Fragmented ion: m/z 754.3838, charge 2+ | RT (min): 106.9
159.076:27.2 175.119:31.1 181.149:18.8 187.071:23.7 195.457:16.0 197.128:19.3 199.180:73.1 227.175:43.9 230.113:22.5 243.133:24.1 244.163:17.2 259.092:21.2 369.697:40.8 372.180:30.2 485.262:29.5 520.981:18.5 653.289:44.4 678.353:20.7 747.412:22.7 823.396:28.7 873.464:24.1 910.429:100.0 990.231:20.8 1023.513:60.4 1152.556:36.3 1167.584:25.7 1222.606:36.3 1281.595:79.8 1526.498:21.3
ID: IIEEISGIGEYER
Conf.: 99%
Not ruled out: -
Modified residues: none; Formula: C66H106N16O24; Monoisotopic mass: 1506.7566 Da; Error: -2.3 ppm; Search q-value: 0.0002; From protein: Chromosome partition protein Smc (smc, O66878); Protein's organism: Aquifex aeolicus; Measured neutral mass: 1506.753 Da; Stretches of unproven order: G7-I8, G9-E12
Peak identities: int(GE-CO) (159.076), y1 (175.119), int(GE) (187.071), a2 (199.180), b2 (227.175), int(IE) (243.133), int(EE) (259.092), int(IEE) (372.180), b4 (485.262), y5 (653.289), y7 (823.396), y8 (910.429), y9 (1023.513), y10 (1152.556), y11 (1281.595)

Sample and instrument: Sample from Aquifex aeolicus. Sample conditions: strain: VF5; material: cells; medium: SME mineral medium with H2/CO2 and thiosulfate; time: late exponential phase; extract: soluble fraction. Enzyme used for proteolysis: trypsin. Recorded with HCD fragmentation (instrument: Q Exactive).